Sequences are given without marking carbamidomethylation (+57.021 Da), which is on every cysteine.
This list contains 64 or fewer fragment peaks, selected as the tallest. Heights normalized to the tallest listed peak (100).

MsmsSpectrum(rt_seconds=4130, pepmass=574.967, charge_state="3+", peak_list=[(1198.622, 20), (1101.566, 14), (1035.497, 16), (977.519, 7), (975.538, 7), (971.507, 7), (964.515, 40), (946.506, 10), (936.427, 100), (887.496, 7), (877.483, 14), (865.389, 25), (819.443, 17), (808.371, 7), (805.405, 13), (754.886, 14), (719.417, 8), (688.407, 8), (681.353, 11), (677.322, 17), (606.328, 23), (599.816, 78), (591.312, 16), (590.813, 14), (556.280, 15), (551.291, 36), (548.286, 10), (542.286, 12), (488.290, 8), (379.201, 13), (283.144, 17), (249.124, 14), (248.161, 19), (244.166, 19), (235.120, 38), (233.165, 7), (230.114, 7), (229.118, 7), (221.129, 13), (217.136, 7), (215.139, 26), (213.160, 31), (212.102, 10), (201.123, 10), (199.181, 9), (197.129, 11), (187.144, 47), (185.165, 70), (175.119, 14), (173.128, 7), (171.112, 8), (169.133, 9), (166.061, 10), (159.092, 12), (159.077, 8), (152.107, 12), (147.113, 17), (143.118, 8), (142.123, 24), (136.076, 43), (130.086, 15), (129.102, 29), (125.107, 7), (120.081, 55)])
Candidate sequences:
1. LTFYPHSSAIGAVMTK	confident
PTMs: none | Molecular formula: C79H123N19O22S | Theoretical neutral mass: 1721.8811 Da | Bonds covered: 12 of 15 | Observed mass: 1721.879 Da
Fragment ions: y_12^2+ 599.82, immonium F 120.08, a_2 187.14, immonium Y 136.08, y_10 964.52, internal-PH 235.12, y_11^2+ 551.29, y_1-18 129.10, b_2 215.14, y_6 606.33, y_12 1198.62, y_2 248.16, y_1 147.11, y_12-18^2+ 13C 591.31, y_1-17 130.09, y_12-18^2+ 590.81, internal-TF 249.12, y_14^2+ 754.89, y_9 877.48, y_11 1101.57, internal-TF-28 221.13, y_15^2+ 805.41, y_3 379.20, y_11-18^2+ 542.29, y_13^2+ 681.35, b_2-18 197.13, y_10-18 946.51, y_7 719.42, internal-SA 159.08, internal-IG 171.11, internal-IG-28 143.12

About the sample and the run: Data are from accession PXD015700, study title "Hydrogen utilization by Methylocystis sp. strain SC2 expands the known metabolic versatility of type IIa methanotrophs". The specimen is from Methylocystis hydrogenophila. Experimental condition: strain: SC2; material: cells. The digest was prepared with trypsin. For these measurements the instrument was Q Exactive.